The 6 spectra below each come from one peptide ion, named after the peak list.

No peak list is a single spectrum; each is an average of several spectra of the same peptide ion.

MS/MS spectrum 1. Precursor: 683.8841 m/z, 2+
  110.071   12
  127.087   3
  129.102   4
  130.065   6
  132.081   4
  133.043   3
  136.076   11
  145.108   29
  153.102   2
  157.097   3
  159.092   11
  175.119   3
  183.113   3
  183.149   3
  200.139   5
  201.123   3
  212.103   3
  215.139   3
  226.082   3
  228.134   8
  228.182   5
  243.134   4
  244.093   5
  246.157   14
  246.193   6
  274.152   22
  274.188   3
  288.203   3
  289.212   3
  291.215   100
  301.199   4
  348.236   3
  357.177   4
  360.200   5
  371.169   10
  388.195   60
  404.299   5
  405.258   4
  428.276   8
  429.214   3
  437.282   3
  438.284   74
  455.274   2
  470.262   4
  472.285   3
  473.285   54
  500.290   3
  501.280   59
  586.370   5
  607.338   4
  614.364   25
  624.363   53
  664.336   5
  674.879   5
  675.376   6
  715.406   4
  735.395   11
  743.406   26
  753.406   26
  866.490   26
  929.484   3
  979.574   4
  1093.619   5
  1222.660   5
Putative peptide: (itraq4)-ENILEWFK(itraq4) (near certain)
Annotated peaks:
  110.071   12 <none>
  127.087   3 <none>
  129.102   4 <none>
  130.065   6 <none>
  132.081   4 <none>
  133.043   3 <none>
  136.076   11 <none>
  145.108   29 <whole tag>
  153.102   2 <none>
  157.097   3 <none>
  159.092   11 <immonium W>
  175.119   3 <none>
  183.113   3 <none>
  183.149   3 <none>
  200.139   5 <internal NI-CO>
  201.123   3 <none>
  212.103   3 <none>
  215.139   3 <internal LE-CO>
  226.082   3 <none>
  228.134   8 <internal NI>
  228.182   5 <none>
  243.134   4 <internal LE>
  244.093   5 <none>
  246.157   14 <a1>
  246.193   6 <none>
  274.152   22 <b1>
  274.188   3 <y1-NH3>
  288.203   3 <none>
  289.212   3 <none>
  291.215   100 <y1>
  301.199   4 <none>
  348.236   3 <none>
  357.177   4 <none>
  360.200   5 <a2>
  371.169   10 <b2-NH3>
  388.195   60 <b2>
  404.299   5 <none>
  405.258   4 <none>
  428.276   8 <none>
  429.214   3 <internal LEW>
  437.282   3 <none>
  438.284   74 <y2>
  455.274   2 <none>
  470.262   4 <internal NILE>
  472.285   3 <none>
  473.285   54 <a3>
  500.290   3 <none>
  501.280   59 <b3>
  586.370   5 <a4>
  607.338   4 <y3-NH3>
  614.364   25 <b4>
  624.363   53 <y3>
  664.336   5 <none>
  674.879   5 <precursor-H2O++>
  675.376   6 <precursor-NH3++>
  715.406   4 <a5>
  735.395   11 <y4-H2O>
  743.406   26 <b5>
  753.406   26 <y4>
  866.490   26 <y5>
  929.484   3 <b6>
  979.574   4 <y6>
  1093.619   5 <y7>
  1222.660   5 <none>

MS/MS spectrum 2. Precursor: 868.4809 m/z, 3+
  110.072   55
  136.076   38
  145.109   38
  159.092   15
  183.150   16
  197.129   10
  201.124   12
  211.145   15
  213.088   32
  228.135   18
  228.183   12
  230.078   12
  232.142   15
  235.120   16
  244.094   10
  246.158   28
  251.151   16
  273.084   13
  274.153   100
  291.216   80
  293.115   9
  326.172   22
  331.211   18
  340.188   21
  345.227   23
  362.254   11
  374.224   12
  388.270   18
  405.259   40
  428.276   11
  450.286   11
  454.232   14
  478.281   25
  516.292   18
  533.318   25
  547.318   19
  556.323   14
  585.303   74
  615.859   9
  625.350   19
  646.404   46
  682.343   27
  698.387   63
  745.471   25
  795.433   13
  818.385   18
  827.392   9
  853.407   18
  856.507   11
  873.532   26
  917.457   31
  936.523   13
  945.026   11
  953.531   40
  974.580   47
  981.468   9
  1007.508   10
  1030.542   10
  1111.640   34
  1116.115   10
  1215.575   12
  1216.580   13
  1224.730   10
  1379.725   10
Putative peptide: (itraq4)-EVPDLPLENLDIHTQVLQNK(itraq4) (near certain)
Annotated peaks:
  110.072   55 <immonium H>
  136.076   38 <none>
  145.109   38 <whole tag>
  159.092   15 <none>
  183.150   16 <internal LP-CO>
  197.129   10 <internal VP>
  201.124   12 <none>
  211.145   15 <internal LP>
  213.088   32 <internal PD>
  228.135   18 <internal NL>
  228.183   12 <none>
  230.078   12 <none>
  232.142   15 <none>
  235.120   16 <none>
  244.094   10 <internal EN>
  246.158   28 <a1>
  251.151   16 <internal IH>
  273.084   13 <none>
  274.153   100 <b1>
  291.216   80 <y1>
  293.115   9 <none>
  326.172   22 <internal PDL>
  331.211   18 <none>
  340.188   21 <internal PLE>
  345.227   23 <a2>
  362.254   11 <none>
  374.224   12 <none>
  388.270   18 <none>
  405.259   40 <y2>
  428.276   11 <none>
  450.286   11 <none>
  454.232   14 <internal PLEN>
  478.281   25 <none>
  516.292   18 <y3-NH3>
  533.318   25 <y3>
  547.318   19 <y8-H2O++>
  556.323   14 <y8++>
  585.303   74 <b4>
  615.859   9 <none>
  625.350   19 <none>
  646.404   46 <y4>
  682.343   27 <internal PLENLD>
  698.387   63 <b5>
  745.471   25 <y5>
  795.433   13 <b6>
  818.385   18 <none>
  827.392   9 <none>
  853.407   18 <none>
  856.507   11 <y6-NH3>
  873.532   26 <y6>
  917.457   31 <none>
  936.523   13 <none>
  945.026   11 <y15-NH3++>
  953.531   40 <y15++>
  974.580   47 <y7>
  981.468   9 <none>
  1007.508   10 <none>
  1030.542   10 <none>
  1111.640   34 <y8>
  1116.115   10 <y18++>
  1215.575   12 <none>
  1216.580   13 <none>
  1224.730   10 <y9>
  1379.725   10 <b11>

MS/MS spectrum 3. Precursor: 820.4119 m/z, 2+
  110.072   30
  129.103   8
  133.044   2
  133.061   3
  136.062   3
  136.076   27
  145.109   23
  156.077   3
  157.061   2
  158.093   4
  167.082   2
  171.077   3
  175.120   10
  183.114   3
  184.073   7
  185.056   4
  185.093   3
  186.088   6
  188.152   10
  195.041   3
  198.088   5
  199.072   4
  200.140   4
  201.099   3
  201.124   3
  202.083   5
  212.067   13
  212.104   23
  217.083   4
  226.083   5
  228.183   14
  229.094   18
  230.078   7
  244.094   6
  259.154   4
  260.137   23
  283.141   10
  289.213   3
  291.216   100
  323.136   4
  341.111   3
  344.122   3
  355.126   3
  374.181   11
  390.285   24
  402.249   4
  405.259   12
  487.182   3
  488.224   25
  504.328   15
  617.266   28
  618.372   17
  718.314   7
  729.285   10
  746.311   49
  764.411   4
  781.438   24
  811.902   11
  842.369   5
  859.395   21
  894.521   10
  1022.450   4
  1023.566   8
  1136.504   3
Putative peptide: (itraq4)-DNNEEIYNNVK(itraq4) (near certain)
Annotated peaks:
  110.072   30 <none>
  129.103   8 <none>
  133.044   2 <none>
  133.061   3 <none>
  136.062   3 <none>
  136.076   27 <immonium Y>
  145.109   23 <whole tag>
  156.077   3 <none>
  157.061   2 <none>
  158.093   4 <none>
  167.082   2 <none>
  171.077   3 <none>
  175.120   10 <none>
  183.114   3 <none>
  184.073   7 <none>
  185.056   4 <none>
  185.093   3 <none>
  186.088   6 <none>
  188.152   10 <none>
  195.041   3 <none>
  198.088   5 <none>
  199.072   4 <none>
  200.140   4 <none>
  201.099   3 <internal NN-CO>
  201.124   3 <none>
  202.083   5 <none>
  212.067   13 <none>
  212.104   23 <none>
  217.083   4 <none>
  226.083   5 <internal NE-H2O>
  228.183   14 <none>
  229.094   18 <internal NN>
  230.078   7 <none>
  244.094   6 <internal NE>
  259.154   4 <none>
  260.137   23 <b1>
  283.141   10 <none>
  289.213   3 <none>
  291.216   100 <y1>
  323.136   4 <none>
  341.111   3 <none>
  344.122   3 <none>
  355.126   3 <none>
  374.181   11 <b2>
  390.285   24 <y2>
  402.249   4 <none>
  405.259   12 <none>
  487.182   3 <internal NNEE>
  488.224   25 <b3>
  504.328   15 <y3>
  617.266   28 <b4>
  618.372   17 <y4>
  718.314   7 <a5>
  729.285   10 <b5-NH3>
  746.311   49 <b5>
  764.411   4 <y5-NH3>
  781.438   24 <y5>
  811.902   11 <precursor-NH3++>
  842.369   5 <b6-NH3>
  859.395   21 <b6>
  894.521   10 <y6>
  1022.450   4 <b7>
  1023.566   8 <y7>
  1136.504   3 <b8>

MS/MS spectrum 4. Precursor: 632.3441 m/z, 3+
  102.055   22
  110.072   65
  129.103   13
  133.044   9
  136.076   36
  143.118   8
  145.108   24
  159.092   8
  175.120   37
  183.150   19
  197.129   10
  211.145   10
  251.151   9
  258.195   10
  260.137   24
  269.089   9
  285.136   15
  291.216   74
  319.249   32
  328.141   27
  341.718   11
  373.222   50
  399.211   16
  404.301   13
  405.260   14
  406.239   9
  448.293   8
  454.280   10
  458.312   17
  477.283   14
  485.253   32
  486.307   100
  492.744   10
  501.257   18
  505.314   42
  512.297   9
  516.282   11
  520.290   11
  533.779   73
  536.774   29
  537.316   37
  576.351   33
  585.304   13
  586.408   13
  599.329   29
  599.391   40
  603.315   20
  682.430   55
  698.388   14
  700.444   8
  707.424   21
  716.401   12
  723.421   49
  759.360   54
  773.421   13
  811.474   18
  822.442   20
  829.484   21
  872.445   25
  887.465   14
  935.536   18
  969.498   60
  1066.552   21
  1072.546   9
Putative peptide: (itraq4)-DILLTEPPLC(cam)SISHR (near certain)
Annotated peaks:
  102.055   22 <immonium E>
  110.072   65 <immonium H>
  129.103   13 <none>
  133.044   9 <immonium C(cam)>
  136.076   36 <none>
  143.118   8 <none>
  145.108   24 <whole tag>
  159.092   8 <none>
  175.120   37 <y1>
  183.150   19 <internal PL-CO>
  197.129   10 <none>
  211.145   10 <internal PL>
  251.151   9 <none>
  258.195   10 <none>
  260.137   24 <b1>
  269.089   9 <none>
  285.136   15 <none>
  291.216   74 <none>
  319.249   32 <none>
  328.141   27 <none>
  341.718   11 <none>
  373.222   50 <b2>
  399.211   16 <y3>
  404.301   13 <none>
  405.260   14 <none>
  406.239   9 <none>
  448.293   8 <none>
  454.280   10 <none>
  458.312   17 <a3>
  477.283   14 <none>
  485.253   32 <y8++>
  486.307   100 <b3>
  492.744   10 <none>
  501.257   18 <none>
  505.314   42 <none>
  512.297   9 <y4>
  516.282   11 <none>
  520.290   11 <none>
  533.779   73 <y9++>
  536.774   29 <none>
  537.316   37 <none>
  576.351   33 <none>
  585.304   13 <none>
  586.408   13 <none>
  599.329   29 <y5>
  599.391   40 <b4>
  603.315   20 <none>
  682.430   55 <b5-H2O>
  698.388   14 <none>
  700.444   8 <b5>
  707.424   21 <none>
  716.401   12 <none>
  723.421   49 <none>
  759.360   54 <y6>
  773.421   13 <none>
  811.474   18 <b6-H2O>
  822.442   20 <none>
  829.484   21 <b6>
  872.445   25 <y7>
  887.465   14 <none>
  935.536   18 <none>
  969.498   60 <y8>
  1066.552   21 <y9>
  1072.546   9 <none>

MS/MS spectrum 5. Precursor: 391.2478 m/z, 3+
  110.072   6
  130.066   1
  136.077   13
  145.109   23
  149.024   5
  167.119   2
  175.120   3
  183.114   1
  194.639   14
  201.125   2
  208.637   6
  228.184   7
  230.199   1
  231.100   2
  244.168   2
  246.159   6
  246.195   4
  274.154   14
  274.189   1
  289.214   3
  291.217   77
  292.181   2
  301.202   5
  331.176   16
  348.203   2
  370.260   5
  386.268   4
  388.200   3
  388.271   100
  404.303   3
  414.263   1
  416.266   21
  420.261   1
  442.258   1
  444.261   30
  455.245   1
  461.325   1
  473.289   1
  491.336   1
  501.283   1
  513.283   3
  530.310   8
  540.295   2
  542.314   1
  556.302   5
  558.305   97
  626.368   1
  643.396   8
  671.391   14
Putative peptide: (itraq4)-EGINLIPK(itraq4) (near certain)
Annotated peaks:
  110.072   6 <none>
  130.066   1 <none>
  136.077   13 <none>
  145.109   23 <whole tag>
  149.024   5 <none>
  167.119   2 <none>
  175.120   3 <none>
  183.114   1 <none>
  194.639   14 <y2++>
  201.125   2 <none>
  208.637   6 <none>
  228.184   7 <none>
  230.199   1 <none>
  231.100   2 <none>
  244.168   2 <none>
  246.159   6 <a1>
  246.195   4 <none>
  274.154   14 <b1>
  274.189   1 <y1-NH3>
  289.214   3 <none>
  291.217   77 <y1>
  292.181   2 <none>
  301.202   5 <none>
  331.176   16 <b2>
  348.203   2 <none>
  370.260   5 <y2-H2O>
  386.268   4 <none>
  388.200   3 <none>
  388.271   100 <y2>
  404.303   3 <none>
  414.263   1 <none>
  416.266   21 <a3>
  420.261   1 <none>
  442.258   1 <none>
  444.261   30 <b3>
  455.245   1 <none>
  461.325   1 <none>
  473.289   1 <none>
  491.336   1 <none>
  501.283   1 <none>
  513.283   3 <none>
  530.310   8 <a4>
  540.295   2 <b4-H2O>
  542.314   1 <none>
  556.302   5 <none>
  558.305   97 <b4>
  626.368   1 <none>
  643.396   8 <a5>
  671.391   14 <b5>

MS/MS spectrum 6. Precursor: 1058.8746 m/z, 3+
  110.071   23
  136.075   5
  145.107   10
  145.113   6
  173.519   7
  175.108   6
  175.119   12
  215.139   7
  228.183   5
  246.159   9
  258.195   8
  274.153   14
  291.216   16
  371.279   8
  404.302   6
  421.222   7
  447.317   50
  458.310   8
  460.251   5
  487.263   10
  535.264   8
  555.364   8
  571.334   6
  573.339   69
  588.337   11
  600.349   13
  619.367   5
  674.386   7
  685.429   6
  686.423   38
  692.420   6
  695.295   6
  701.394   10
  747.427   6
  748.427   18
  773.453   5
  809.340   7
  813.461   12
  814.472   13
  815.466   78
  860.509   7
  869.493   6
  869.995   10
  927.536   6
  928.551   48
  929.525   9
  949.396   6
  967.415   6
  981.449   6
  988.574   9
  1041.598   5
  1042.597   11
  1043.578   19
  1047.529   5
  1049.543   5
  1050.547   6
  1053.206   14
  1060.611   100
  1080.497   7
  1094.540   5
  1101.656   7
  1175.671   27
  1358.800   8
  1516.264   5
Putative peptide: (itraq4)-EFNC(cam)NGTIIEDIEHGSIIQLQGDK(itraq4)R (near certain)
Annotated peaks:
  110.071   23 <immonium H>
  136.075   5 <none>
  145.107   10 <whole tag>
  145.113   6 <none>
  173.519   7 <none>
  175.108   6 <none>
  175.119   12 <y1>
  215.139   7 <none>
  228.183   5 <none>
  246.159   9 <a1>
  258.195   8 <none>
  274.153   14 <b1>
  291.216   16 <none>
  371.279   8 <none>
  404.302   6 <none>
  421.222   7 <b2>
  447.317   50 <y2>
  458.310   8 <none>
  460.251   5 <none>
  487.263   10 <none>
  535.264   8 <b3>
  555.364   8 <none>
  571.334   6 <none>
  573.339   69 <none>
  588.337   11 <none>
  600.349   13 <none>
  619.367   5 <y4>
  674.386   7 <none>
  685.429   6 <none>
  686.423   38 <none>
  692.420   6 <none>
  695.295   6 <b4>
  701.394   10 <none>
  747.427   6 <y5>
  748.427   18 <y12++>
  773.453   5 <none>
  809.340   7 <b5>
  813.461   12 <none>
  814.472   13 <none>
  815.466   78 <none>
  860.509   7 <y6>
  869.493   6 <y14++>
  869.995   10 <y14++ isotope>
  927.536   6 <none>
  928.551   48 <none>
  929.525   9 <none>
  949.396   6 <b7-H2O>
  967.415   6 <b7>
  981.449   6 <none>
  988.574   9 <y7>
  1041.598   5 <none>
  1042.597   11 <none>
  1043.578   19 <none>
  1047.529   5 <none>
  1049.543   5 <none>
  1050.547   6 <none>
  1053.206   14 <precursor-NH3+++>
  1060.611   100 <none>
  1080.497   7 <b8>
  1094.540   5 <none>
  1101.656   7 <y8>
  1175.671   27 <none>
  1358.800   8 <y11>
  1516.264   5 <none>

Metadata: The material is from Plasmodium falciparum. These are HCD spectra.